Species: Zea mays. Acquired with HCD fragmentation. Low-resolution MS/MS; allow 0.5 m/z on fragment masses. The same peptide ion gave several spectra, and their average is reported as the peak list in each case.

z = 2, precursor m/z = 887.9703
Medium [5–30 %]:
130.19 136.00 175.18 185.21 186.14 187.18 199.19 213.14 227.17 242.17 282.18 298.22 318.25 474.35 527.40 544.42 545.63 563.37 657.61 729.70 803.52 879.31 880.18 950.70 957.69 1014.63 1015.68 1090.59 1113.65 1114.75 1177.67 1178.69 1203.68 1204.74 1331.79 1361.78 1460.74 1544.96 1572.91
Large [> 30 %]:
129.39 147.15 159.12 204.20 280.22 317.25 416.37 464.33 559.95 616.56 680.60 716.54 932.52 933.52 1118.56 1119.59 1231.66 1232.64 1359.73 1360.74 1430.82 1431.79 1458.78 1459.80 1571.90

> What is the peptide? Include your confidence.
SRTELESEWLQVLGK
Conf.: 99%

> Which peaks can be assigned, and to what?
- 204.20: y(2)
- 317.25: y(3) or a(3)
- 1359.73: b(11)
- 1118.56: b(9)
- 932.52: b(8)
- 1231.66: b(10)
- 1360.74: b(11) 13C
- 159.12: immonium W
- 1119.59: b(9) 13C
- 1458.78: b(12)
- 559.95: b(9)^2+
- 1232.64: b(10) 13C
- 616.56: b(10)^2+
- 680.60: b(11)^2+
- 1459.80: b(12) 13C
- 416.37: y(4)
- 1430.82: y(12)
- 147.15: y(1)
- 933.52: b(8) 13C
- 1571.90: b(13)
- 1431.79: y(12) 13C
- 1572.91: b(13) 13C
- 1203.68: a(10)
- 186.14: y(2)-18
- 544.42: y(5)
- 527.40: y(5)-17
- 1090.59: a(9)
- 879.31: precursor-18^2+
- 803.52: b(7)
- 227.17: b(2)-17
- 657.61: y(6)
- 474.35: b(4)

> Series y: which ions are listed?
y1, y2, y4, y5, y6 and y12.

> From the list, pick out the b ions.
b4, b7, b8, b9, b10, b11, b12 and b13.